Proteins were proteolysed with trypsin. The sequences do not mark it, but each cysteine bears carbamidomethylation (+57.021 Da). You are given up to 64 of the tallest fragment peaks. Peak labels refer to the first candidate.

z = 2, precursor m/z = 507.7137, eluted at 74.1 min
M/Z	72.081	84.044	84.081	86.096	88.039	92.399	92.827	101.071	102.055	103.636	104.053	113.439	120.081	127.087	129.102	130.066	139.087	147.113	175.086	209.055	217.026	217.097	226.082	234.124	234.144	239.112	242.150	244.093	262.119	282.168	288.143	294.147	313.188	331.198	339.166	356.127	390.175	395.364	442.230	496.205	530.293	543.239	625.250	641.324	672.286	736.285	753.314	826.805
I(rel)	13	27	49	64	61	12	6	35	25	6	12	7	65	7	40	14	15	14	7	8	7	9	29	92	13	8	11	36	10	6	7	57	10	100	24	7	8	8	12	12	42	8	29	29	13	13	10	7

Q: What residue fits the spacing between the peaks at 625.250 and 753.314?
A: Subtraction gives 128.064, which matches the residue mass of glutamine (Q) (128.059).

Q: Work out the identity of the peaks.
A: 84.044 = E-H2O immonium, 84.081 = K-NH3 immonium, 88.039 = D immonium, 101.071 = Q immonium, 102.055 = E immonium, 104.053 = M immonium, 120.081 = F immonium, 129.102 = y1-H2O, 147.113 = y1, 234.124 = a2, 262.119 = b2, 294.147 = y2, 390.175 = b3, 496.205 = y4, 625.250 = y5, 736.285 = y6-NH3, 753.314 = y6

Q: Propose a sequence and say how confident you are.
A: NFQESDM(ox)K [0.99]